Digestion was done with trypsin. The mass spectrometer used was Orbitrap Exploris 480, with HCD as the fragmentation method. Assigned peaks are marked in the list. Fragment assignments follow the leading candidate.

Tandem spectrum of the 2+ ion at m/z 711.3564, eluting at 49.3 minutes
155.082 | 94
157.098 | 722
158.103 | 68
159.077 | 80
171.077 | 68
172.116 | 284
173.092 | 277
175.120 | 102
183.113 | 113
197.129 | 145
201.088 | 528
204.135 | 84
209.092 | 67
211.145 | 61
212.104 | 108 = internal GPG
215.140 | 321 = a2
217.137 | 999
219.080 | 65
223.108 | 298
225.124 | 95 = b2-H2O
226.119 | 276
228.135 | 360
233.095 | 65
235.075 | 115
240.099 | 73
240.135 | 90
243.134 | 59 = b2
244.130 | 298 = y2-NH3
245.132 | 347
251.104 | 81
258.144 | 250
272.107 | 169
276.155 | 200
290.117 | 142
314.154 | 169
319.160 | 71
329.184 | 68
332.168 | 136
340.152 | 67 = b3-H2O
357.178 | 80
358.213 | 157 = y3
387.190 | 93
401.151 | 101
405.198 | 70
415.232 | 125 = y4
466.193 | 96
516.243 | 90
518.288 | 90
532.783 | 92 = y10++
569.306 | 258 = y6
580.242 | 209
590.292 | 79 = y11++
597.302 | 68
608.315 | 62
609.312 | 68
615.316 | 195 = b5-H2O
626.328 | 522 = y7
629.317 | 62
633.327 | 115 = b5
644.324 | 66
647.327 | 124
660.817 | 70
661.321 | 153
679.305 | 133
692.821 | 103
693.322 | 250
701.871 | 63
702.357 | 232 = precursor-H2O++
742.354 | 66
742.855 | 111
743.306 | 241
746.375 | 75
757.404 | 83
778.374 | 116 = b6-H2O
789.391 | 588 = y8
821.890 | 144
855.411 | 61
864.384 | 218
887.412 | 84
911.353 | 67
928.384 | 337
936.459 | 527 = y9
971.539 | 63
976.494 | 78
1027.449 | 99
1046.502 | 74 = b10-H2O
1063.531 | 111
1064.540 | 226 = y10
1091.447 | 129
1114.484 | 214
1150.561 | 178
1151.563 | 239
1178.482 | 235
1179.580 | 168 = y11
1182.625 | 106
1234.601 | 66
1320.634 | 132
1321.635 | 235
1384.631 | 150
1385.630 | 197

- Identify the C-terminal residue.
  Lysine, symbol K.

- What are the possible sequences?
  ELDKFYGPGGPNK (confident, 99%)

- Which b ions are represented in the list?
  b2 and b5.

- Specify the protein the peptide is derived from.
  EF-hand domain-containing protein (101746062, A0A8R2AKI3), residues 258 to 270.

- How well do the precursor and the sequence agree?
  Calculated m/z 711.3566 implies an error of -0.3 ppm.